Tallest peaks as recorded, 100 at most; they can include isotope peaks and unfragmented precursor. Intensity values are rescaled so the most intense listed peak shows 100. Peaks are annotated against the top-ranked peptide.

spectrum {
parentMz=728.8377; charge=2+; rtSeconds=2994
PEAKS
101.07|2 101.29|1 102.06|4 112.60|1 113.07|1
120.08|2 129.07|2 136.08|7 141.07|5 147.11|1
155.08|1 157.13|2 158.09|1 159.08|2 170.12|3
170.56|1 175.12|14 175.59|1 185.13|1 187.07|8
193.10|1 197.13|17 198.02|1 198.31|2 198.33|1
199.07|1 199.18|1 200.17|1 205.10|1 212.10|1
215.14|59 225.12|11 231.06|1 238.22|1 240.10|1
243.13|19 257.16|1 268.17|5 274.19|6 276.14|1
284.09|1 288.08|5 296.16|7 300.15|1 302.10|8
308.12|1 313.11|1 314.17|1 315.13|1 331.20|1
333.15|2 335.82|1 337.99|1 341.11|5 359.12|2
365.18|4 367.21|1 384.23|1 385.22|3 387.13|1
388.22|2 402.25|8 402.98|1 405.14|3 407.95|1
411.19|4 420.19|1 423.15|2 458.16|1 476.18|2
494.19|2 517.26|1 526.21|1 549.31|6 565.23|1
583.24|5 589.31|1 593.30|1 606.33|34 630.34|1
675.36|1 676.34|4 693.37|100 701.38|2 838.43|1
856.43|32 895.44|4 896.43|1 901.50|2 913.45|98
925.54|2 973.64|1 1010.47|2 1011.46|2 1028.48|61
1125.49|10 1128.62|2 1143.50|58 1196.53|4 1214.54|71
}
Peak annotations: 175.12: y1 +R; 274.19: y2 +V; 402.25: y3 +Q; 549.31: y4 +F; 606.33: y5 +G; 693.37: y6 +S; 856.43: y7 +Y; 913.45: y8 +G; 1028.48: y9 +D; 1143.50: y10 +D; 1214.54: y11 +A; 243.13: b2 +EL; 314.17: b3 +A; 158.09: y1-17; 257.16: y2-17; 384.23: y3-18; 385.22: y3-17; 589.31: y5-17; 675.36: y6-18; 676.34: y6-17; 895.44: y8-18; 896.43: y8-17; 1010.47: y9-18; 1011.46: y9-17; 1125.49: y10-18; 1196.53: y11-18; 225.12: b2-18; 296.16: b3-18; 411.19: b4-18; 526.21: b5-18; 583.24: b6-18; 102.06: a1; 215.14: a2; 157.13: LA-28 internal; 159.08: AD-28 internal; 185.13: LA internal; 187.07: AD internal; 205.10: GF internal; 231.06: DD internal; 276.14: FQ internal; 288.08: DDG internal; 300.15: LAD internal; 302.10: ADD internal; 308.12: GYS internal; 333.15: GFQ internal; 359.12: ADDG internal; 420.19: SGFQ internal; 423.15: DGYS internal; 101.07: imm(Q); 120.08: imm(F); 136.08: imm(Y)
Interpretation: ELADDGYSGFQVR - 99%
Modifications: none; Elemental formula: C63H93N17O23; Calculated mass: 1455.6630 Da; Matched intensity: 88%; Bonds covered: 11 of 12; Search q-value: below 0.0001; Protein: 40S ribosomal protein S3 (C4Q4Q6); Residues: 30-42; Residues whose order the peaks leave open: E1-L2
Probable second peptide in the scan: EAGAGGLSIAIEGPSK/2 at m/z 728.89, with 147.11: y1; 331.20: y3; 388.22: y4; 517.26: y5; 630.34: y6; 701.38: y7; 901.50: y9; 1128.62: y12

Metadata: Species: Schistosoma mansoni. Sample details: material: esophageal fragment of adult worm; time: adult, 45 days after mouse infection. Protease for the digest: trypsin. Measured on Q Exactive HF.